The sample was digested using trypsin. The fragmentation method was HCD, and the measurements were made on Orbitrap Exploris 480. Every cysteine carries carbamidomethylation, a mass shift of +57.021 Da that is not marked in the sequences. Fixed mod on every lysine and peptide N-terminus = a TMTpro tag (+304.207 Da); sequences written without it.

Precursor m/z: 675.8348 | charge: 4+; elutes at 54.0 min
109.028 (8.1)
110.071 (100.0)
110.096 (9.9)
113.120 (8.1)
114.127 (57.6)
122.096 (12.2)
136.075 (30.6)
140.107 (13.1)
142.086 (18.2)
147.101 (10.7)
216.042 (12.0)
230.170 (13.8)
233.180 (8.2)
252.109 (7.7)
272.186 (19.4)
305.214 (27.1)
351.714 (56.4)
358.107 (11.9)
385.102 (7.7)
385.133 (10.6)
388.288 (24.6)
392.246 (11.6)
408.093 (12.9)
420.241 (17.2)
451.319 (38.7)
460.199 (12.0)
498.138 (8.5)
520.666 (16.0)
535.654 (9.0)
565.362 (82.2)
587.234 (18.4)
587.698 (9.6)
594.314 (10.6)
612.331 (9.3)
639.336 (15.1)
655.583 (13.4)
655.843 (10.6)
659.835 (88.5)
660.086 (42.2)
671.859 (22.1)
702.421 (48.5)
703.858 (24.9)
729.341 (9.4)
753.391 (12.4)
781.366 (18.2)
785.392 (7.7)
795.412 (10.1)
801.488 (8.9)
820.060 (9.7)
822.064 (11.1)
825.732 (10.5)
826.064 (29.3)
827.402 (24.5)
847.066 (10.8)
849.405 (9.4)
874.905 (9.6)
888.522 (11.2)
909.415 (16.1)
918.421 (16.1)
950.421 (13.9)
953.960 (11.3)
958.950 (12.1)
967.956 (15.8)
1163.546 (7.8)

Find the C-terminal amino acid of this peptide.
Lysine (K).

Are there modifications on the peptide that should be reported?
Yes, report oxidation on M2 and phosphorylation on Y8.

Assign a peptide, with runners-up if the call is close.
DM(ox)YDKEYY(ph)SVHNK
Confidence in the match: strong, 85%
Close rivals: DM(ox)YDKEY(ph)YSVHNK (very weak, 10%)
The peaks do not settle the modification site.

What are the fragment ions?
110.071 [imm H]; 659.835 [precursor-CH4SO^4+]; 565.362 [y2]; 351.714 [y3^2+]; 702.421 [y3]; 660.086 [precursor-CH4SO^4+ 13C]; 451.319 [y1]; 136.075 [imm Y]; 305.214 [tag ion]; 703.858 [b6^2+]; 781.366 [b4-CH4SO]; 420.241 [b1]; 639.336 [b5^2+]; 950.421 [b9^2+]; 216.042 [imm Y(ph)]; 392.246 [a1]; 888.522 [y5]; 801.488 [y4]; 785.392 [b7^2+]

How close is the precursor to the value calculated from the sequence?
The calculated m/z equals 675.8354; accordingly, the error equals -0.9 ppm.

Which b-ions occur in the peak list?
b1, b5, b6, b7 and b9.

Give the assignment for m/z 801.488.
m/z 801.488: y4, the last 4 residues (VHNK), charge 1+.

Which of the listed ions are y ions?
y1, y2, y3, y4 and y5.